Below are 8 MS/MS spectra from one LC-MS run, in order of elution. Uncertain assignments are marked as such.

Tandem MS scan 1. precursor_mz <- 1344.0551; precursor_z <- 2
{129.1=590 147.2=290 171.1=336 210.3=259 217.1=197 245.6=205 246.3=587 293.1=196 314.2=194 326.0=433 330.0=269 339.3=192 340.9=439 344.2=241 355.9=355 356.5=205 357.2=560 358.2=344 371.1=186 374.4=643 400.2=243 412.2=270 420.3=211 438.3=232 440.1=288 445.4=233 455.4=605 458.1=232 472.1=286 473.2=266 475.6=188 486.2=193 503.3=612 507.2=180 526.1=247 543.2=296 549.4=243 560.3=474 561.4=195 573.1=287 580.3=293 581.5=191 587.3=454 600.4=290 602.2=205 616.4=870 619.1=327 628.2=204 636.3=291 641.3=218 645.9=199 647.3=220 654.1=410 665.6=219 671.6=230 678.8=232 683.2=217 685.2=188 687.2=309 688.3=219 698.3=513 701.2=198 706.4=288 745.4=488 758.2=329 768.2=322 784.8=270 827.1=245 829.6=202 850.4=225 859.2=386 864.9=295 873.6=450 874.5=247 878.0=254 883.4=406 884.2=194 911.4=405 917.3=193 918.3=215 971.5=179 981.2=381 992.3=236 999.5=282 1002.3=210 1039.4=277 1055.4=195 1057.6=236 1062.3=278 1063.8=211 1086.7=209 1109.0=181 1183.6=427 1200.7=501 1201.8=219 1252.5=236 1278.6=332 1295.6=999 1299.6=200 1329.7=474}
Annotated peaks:
* 147.2 = y1+ +K
* 246.3 = y2+ +V
* 374.4 = y3+ +Q
* 503.3 = y4+ +E
* 616.4 = y5+ +I
* 745.4 = y6+ +E
* 873.6 = y7+ +K
* 217.1 = b2+ +SE
* 560.3 = b5+ +NND
* 688.3 = b6+ +Q
* 917.3 = b8+ +ND
* 129.1 = y1-H2O+
* 1200.7 = y10-H3PO4+
* 1329.7 = y11-H3PO4+
* 665.6 = y11-H3PO4++
* 314.2 = b3-NH3+
* 543.2 = b5-NH3+
* 999.5 = b9-NH3+
* 561.4 = b5+ 13C
* 874.5 = y7+ 13C
* 1201.8 = y10-H3PO4+ 13C
Top candidate: SENNDQNDVDEES[+79.9663]EEKEIEQVK
Probability: 99%
Modified residues: phosphorylation on S13; Monoisotopic mass: 2686.0767 Da; Backbone bonds with an ion: 11 of 21

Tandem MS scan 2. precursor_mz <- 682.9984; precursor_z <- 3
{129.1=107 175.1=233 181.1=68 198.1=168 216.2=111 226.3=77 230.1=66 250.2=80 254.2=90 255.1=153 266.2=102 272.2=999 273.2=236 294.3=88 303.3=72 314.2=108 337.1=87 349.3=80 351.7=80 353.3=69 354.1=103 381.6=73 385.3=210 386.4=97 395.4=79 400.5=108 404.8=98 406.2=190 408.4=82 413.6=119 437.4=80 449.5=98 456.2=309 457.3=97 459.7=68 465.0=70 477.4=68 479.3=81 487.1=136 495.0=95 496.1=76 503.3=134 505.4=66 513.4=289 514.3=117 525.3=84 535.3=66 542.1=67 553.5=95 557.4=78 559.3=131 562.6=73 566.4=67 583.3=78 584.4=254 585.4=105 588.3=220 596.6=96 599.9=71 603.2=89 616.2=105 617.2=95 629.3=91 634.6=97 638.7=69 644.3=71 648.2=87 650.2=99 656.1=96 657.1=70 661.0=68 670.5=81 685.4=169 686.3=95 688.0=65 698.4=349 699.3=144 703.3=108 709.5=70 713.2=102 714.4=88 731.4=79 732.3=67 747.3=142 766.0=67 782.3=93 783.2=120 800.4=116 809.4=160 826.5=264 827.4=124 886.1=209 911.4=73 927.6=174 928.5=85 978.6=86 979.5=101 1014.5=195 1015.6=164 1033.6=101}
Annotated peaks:
* 175.1 = y1+ +R
* 272.2 = y2+ +P
* 385.3 = y3+ +I
* 456.2 = y4+ +A
* 584.4 = y5+ +Q
* 698.4 = y6+ +N
* 826.5 = y7+ +Q
* 927.6 = y8+ +T
* 1014.5 = y9+ +S
* 226.3 = b2+ +QP
* 354.1 = b3+ +Q
* 731.4 = b6+ +S[+79.9663]PL
* 254.2 = y2-H2O+
* 255.1 = y2-NH3+
* 566.4 = y5-H2O+
* 809.4 = y7-NH3+
* 800.4 = b7-H2O+
* 783.2 = b15-H3PO4++
* 198.1 = a2+
* 703.3 = a6+
* 457.3 = y4+ 13C
* 585.4 = y5+ 13C
* 699.3 = y6+ 13C
* 827.4 = y7+ 13C
* 928.5 = y8+ 13C
Top candidate: QPQS[+79.9663]PLSSQSTQNQAIPR
Probability: 98%
Modified residues: phosphorylation on S4; Monoisotopic mass: 2045.9531 Da; Backbone bonds with an ion: 12 of 17

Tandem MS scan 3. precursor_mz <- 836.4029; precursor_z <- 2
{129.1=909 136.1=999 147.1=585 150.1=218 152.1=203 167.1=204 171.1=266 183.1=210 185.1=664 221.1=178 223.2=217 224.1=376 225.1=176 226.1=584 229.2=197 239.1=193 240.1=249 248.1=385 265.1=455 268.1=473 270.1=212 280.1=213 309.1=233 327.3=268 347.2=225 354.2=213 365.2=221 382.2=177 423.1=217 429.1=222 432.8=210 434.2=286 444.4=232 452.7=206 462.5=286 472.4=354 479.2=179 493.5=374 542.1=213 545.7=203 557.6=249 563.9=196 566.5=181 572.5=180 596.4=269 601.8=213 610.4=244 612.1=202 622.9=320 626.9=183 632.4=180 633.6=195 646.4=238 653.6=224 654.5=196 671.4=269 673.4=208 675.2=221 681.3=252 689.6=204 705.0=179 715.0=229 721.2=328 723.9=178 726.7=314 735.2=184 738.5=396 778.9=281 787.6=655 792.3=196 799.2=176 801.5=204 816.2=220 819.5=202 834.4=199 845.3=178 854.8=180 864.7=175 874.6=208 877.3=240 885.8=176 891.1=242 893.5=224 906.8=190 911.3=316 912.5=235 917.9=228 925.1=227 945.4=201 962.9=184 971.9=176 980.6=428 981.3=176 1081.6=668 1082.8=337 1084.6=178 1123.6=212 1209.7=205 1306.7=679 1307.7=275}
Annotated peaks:
* 147.1 = y1+ +K
* 248.1 = y2+ +T
* 347.2 = y3+ +V
* 434.2 = y4+ +S
* 792.3 = y8+
* 893.5 = y9+ +T
* 980.6 = y10+ +S
* 1081.6 = y11+ +T
* 1209.7 = y12+ +Q
* 1306.7 = y13+ +P
* 265.1 = b2+ +S[+79.9663]P
* 129.1 = y1-H2O+
* 167.1 = b2-H3PO4+
* 268.1 = b3-H3PO4+
* 365.2 = b4-H3PO4+
* 675.2 = b6-NH3+
* 681.3 = b7-H3PO4+
* 787.6 = p-H3PO4++
* 1082.8 = y11+ 13C
* 1307.7 = y13+ 13C
Top candidate: S[+79.9663]PTPQTSTASLSSVTK
Probability: 65%
Runners-up: SPT[+79.9663]PQTSTASLSSVTK - 35%

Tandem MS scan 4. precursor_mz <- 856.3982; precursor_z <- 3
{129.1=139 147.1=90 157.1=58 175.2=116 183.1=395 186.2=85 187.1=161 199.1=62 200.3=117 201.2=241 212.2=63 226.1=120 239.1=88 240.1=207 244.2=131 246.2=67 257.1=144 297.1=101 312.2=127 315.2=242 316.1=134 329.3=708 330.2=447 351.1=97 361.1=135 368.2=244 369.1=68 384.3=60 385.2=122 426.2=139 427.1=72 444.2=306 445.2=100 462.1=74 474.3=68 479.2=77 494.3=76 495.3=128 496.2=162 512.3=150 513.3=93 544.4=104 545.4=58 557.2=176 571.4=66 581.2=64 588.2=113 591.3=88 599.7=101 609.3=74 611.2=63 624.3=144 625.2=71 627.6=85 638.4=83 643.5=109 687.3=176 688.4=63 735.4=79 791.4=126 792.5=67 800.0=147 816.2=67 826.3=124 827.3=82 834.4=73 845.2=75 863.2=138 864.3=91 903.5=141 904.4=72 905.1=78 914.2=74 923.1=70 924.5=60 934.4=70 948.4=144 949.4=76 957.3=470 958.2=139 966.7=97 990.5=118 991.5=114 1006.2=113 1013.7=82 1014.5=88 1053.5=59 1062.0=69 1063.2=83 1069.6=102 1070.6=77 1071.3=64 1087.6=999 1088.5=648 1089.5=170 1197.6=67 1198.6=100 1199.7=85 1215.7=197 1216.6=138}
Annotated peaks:
* 175.2 = y1+ +R
* 361.1 = y3+ +GE
* 474.3 = y4+ +L
* 588.2 = y5+ +N
* 687.3 = y6+ +V
* 903.5 = y8+ +SE
* 990.5 = y9+ +S
* 1087.6 = y10+ +P
* 544.4 = y10++
* 1215.7 = y11+ +Q
* 800.0 = y15++
* 1006.2 = y19++
* 201.2 = b2+ +[+42.0106]-SA
* 444.2 = b4+ +EN
* 157.1 = y1-H2O+
* 571.4 = y5-NH3+
* 1198.6 = y11-NH3+
* 834.4 = y16-H3PO4++
* 957.3 = y19-H3PO4++
* 1013.7 = y20-H3PO4++
* 1053.5 = y20-H2O++
* 183.1 = b2-H2O+
* 312.2 = b3-H2O+
* 426.2 = b4-H2O+
* 1069.6 = y10-H2O+ or b11-H3PO4+
* 445.2 = b4+ 13C
* 688.4 = y6+ 13C
* 904.4 = y8+ 13C
* 1088.5 = y10+ 13C
* 1199.7 = y11-NH3+ 13C
* 1216.6 = y11+ 13C
Top candidate: [+42.0106]-SAENISTGS[+79.9663]PTGKQPSSEVNLGER
Probability: 80%
Runners-up: [+42.0106]-SAENISTGSPT[+79.9663]GKQPSSEVNLGER - 15%

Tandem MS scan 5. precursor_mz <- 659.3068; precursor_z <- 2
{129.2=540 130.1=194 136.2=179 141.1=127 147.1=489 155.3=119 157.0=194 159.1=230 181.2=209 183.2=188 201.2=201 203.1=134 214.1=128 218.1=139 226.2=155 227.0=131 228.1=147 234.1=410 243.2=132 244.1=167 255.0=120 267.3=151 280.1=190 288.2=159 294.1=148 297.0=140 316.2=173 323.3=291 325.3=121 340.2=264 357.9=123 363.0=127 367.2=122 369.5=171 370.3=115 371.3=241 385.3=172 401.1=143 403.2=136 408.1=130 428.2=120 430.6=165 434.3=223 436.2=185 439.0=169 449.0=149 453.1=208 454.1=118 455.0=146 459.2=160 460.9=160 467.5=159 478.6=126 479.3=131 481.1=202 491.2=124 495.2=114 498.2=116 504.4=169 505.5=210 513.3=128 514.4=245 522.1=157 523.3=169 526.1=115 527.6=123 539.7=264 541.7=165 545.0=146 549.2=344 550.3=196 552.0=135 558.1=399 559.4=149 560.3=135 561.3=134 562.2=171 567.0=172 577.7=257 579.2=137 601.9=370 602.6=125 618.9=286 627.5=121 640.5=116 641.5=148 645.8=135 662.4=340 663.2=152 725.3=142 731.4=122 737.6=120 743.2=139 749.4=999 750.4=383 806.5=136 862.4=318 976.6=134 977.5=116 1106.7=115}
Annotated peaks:
* 147.1 = y1+ +K
* 234.1 = y2+ +S
* 434.3 = y4+ +SL
* 549.2 = y5+ +D
* 662.4 = y6+ +L
* 749.4 = y7+ +S
* 862.4 = y8+ +L
* 976.6 = y9+ +N
* 255.0 = b2+ +S[+79.9663]S
* 129.2 = y1-H2O+
* 731.4 = y7-H2O+
* 157.0 = b2-H3PO4+
* 244.1 = b3-H3PO4+
* 439.0 = b4-NH3+
* 750.4 = y7+ 13C
Top candidate: S[+79.9663]SSNLSLDSLSK
Probability: 50%
Runners-up: SS[+79.9663]SNLSLDSLSK - 35%; SSS[+79.9663]NLSLDSLSK - 15%

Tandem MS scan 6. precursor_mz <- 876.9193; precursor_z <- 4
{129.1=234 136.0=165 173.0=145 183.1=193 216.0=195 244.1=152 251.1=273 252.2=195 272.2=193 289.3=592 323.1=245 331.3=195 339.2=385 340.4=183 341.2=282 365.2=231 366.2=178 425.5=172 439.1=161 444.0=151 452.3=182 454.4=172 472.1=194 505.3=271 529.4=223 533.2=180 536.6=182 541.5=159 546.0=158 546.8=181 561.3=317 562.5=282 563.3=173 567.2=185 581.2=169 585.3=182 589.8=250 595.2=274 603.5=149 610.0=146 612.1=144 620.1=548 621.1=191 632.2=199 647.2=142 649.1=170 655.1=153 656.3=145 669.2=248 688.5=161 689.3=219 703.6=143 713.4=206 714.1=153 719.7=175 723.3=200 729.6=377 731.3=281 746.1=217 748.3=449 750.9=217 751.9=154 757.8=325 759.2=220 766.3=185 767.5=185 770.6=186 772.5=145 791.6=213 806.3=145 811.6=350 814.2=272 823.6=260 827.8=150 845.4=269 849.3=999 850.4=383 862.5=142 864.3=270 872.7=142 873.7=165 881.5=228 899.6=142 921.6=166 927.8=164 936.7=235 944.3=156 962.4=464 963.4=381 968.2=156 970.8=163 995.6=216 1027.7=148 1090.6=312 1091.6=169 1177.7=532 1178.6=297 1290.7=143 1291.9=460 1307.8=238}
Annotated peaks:
* 289.3 = y2+ +NR
* 505.3 = y4+ +TD
* 620.1 = y5+ +D
* 748.3 = y6+ +Q
* 849.3 = y7+ +T
* 962.4 = y8+ +L
* 1090.6 = y9+ +Q
* 1177.7 = y10+ +S
* 1290.7 = y11+ +L
* 881.5 = y16++
* 251.1 = b2+ +LH
* 365.2 = b3+ +N
* 183.1 = b3++
* 561.3 = b5+ +PV
* 731.3 = y6-NH3+
* 823.6 = b15-H3PO4++
* 136.0 = imm. Y
* 621.1 = y5+ 13C
* 850.4 = y7+ 13C
* 1091.6 = y9+ 13C
* 1178.6 = y10+ 13C
Top candidate: LHNPVSYS[+79.9663]PSNEPIQPSSSLLSQLTQDTDNR
Probability: 80%
Runners-up: LHNPVSYSPS[+79.9663]NEPIQPSSSLLSQLTQDTDNR - 10%

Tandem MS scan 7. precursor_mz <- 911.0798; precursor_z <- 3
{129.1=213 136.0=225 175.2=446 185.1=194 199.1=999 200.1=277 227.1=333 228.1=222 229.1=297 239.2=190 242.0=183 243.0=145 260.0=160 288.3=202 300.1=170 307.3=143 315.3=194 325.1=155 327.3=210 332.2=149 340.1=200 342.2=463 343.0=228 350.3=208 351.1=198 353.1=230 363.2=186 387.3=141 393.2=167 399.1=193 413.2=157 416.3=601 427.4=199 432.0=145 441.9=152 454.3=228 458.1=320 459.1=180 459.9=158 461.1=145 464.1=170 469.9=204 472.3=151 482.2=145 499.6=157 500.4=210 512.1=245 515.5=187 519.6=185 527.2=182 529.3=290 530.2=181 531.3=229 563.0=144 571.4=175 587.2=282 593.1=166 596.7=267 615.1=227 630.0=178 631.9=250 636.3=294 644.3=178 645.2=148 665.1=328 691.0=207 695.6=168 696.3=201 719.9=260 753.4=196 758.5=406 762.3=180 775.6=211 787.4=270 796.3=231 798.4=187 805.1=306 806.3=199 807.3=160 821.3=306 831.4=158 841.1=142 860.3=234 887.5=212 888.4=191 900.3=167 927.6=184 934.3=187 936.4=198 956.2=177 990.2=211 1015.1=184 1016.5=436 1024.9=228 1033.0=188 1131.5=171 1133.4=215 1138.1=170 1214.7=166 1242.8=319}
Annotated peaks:
* 175.2 = y1+ +R
* 288.3 = y2+ +L
* 416.3 = y3+ +Q
* 529.3 = y4+ +I
* 644.3 = y5+ +D
* 758.5 = y6+ +N
* 887.5 = y7+ +E
* 1016.5 = y8+ +E
* 1131.5 = y9+ +D
* 227.1 = b2+ +LI
* 342.2 = b3+ +D
* 413.2 = b4+ +A
* 787.4 = b8-H2O+
* 199.1 = a2+
* 136.0 = imm. Y
Top candidate: LIDAYGGDLELSGDT[+79.9663]DEENDIQLR
Probability: 55%
Runners-up: LIDAYGGDLELS[+79.9663]GDTDEENDIQLR - 45%

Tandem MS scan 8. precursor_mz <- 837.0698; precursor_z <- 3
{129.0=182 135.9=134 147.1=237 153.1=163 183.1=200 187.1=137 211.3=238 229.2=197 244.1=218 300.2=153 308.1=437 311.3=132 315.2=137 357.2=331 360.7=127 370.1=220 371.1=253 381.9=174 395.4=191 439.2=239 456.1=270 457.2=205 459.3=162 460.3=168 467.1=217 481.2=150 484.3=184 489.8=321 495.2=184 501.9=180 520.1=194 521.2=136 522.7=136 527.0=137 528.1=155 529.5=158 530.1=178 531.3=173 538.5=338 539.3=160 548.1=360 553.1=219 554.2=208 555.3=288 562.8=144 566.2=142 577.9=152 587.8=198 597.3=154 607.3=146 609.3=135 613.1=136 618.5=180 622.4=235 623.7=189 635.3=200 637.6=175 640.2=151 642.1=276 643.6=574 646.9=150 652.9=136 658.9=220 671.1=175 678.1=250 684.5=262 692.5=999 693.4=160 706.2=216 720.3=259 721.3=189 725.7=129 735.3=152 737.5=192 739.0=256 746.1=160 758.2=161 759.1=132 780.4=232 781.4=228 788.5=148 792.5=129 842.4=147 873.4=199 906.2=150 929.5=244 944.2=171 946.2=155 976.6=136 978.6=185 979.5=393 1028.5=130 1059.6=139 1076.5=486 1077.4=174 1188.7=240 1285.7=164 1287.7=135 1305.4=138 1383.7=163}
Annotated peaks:
* 147.1 = y1+ +K
* 357.2 = y3+ +PI
* 1077.4 = y9+
* 587.8 = y10++ +P
* 371.1 = b4+
* 484.3 = b5+ +L
* 555.3 = b6+ +A
* 1028.5 = b11+
* 929.5 = b19++
* 635.3 = y5-NH3+
* 979.5 = y9-H3PO4+
* 1383.7 = y13-H3PO4+
* 692.5 = y13-H3PO4++ or y12++
* 1076.5 = y10-H3PO4+ or b22-H3PO4++
Top candidate: NANALASSSVLPPIPGS[+79.9663]SNNT[+79.9663]PIK
Probability: 55%
Runners-up: NANALASSSVLPPIPGSS[+79.9663]NNT[+79.9663]PIK - 40%

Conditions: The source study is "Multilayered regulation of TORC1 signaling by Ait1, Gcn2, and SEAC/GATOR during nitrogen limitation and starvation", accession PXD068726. The sample was obtained from Saccharomyces cerevisiae. The study examines how the TORC1 regulators Ait1, Gcn2 and SEAC/GATOR tune TORC1 signalling in budding yeast as cells shift from glutamine to proline medium and then to complete nitrogen starvation. Phosphoproteomics, with total protein measured from the enrichment flow-through, is compared across mutant strains and nitrogen conditions. Proteolysis: trypsin. Source instrument: Orbitrap Fusion Lumos. The fragment scans are low resolution (about ±0.5 m/z).